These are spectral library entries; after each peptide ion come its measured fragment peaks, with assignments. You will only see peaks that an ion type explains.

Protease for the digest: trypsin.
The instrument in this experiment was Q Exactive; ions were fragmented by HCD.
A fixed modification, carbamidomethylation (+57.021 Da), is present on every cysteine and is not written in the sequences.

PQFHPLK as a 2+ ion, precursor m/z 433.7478
101.07 ... 45 imm(Q)
110.07 ... 386 imm(H)
120.08 ... 376 imm(F)
129.10 ... 873 y1-H2O
130.09 ... 580 y1-NH3
147.11 ... 1000 y1
183.15 ... 284 int. PL-CO
198.12 ... 198 a2
211.14 ... 182 int. PL
226.12 ... 529 b2
235.12 ... 194 int. HP
242.19 ... 36 y2-H2O
255.63 ... 31 b4^2
257.14 ... 121 int. FH-CO
260.20 ... 335 y2
285.13 ... 121 int. FH
304.16 ... 125 b5^2
339.24 ... 47 y3-H2O
357.25 ... 927 y3
373.19 ... 267 b3
376.71 ... 44 y6-NH3^2
385.22 ... 121 y6^2
413.19 ... 192 int. QFH
476.30 ... 78 y4-H2O
482.25 ... 173 a4
493.22 ... 35 b4-NH3
494.31 ... 115 y4
510.25 ... 459 b4
589.29 ... 35 b5-H2O
607.30 ... 112 b5
641.38 ... 344 y5
720.38 ... 127 b6
769.44 ... 386 y6
Match probability: 99%

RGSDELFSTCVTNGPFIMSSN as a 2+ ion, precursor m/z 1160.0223
120.08 ... 185 imm(F)
133.06 ... 339 y1
155.08 ... 76 int. GP
202.08 ... 160 y2-H2O
203.07 ... 58 y2-NH3
217.13 ... 254 int. PF-CO
219.08 ... 56 int. MS
220.09 ... 455 y2
245.13 ... 266 int. PF
302.15 ... 186 int. GPF
307.13 ... 236 y3
358.21 ... 207 int. PFI
415.24 ... 77 int. GPFI
416.19 ... 244 b4
420.15 ... 56 y4-H2O
438.17 ... 438 y4
489.25 ... 144 int. PFIM
533.24 ... 50 y5-H2O
545.24 ... 243 b5
551.25 ... 142 y5
630.32 ... 221 a6
658.32 ... 488 b6
753.84 ... 54 b14-H2O^2
762.84 ... 527 b14^2
777.39 ... 172 a7
795.37 ... 222 y7
805.38 ... 1000 b7
852.39 ... 316 y8
875.89 ... 192 b16-H2O^2
876.40 ... 304 b16-NH3^2
884.89 ... 49 b16^2
892.42 ... 350 b8
932.44 ... 78 b17-H2O^2
932.93 ... 69 b17-NH3^2
941.45 ... 54 b17^2
965.47 ... 62 a9
966.44 ... 159 y9
993.46 ... 366 b9
1067.48 ... 76 y10
1151.01 ... 83 precursor-H2O^2
1151.52 ... 151 precursor-NH3^2
1153.50 ... 295 b10
1224.57 ... 440 a11
1252.57 ... 813 b11
1335.59 ... 61 b12-H2O
1353.61 ... 501 b12
1449.66 ... 67 b13-H2O
1467.66 ... 850 b13
1524.68 ... 597 b14
1881.89 ... 278 b17
Match probability: 99%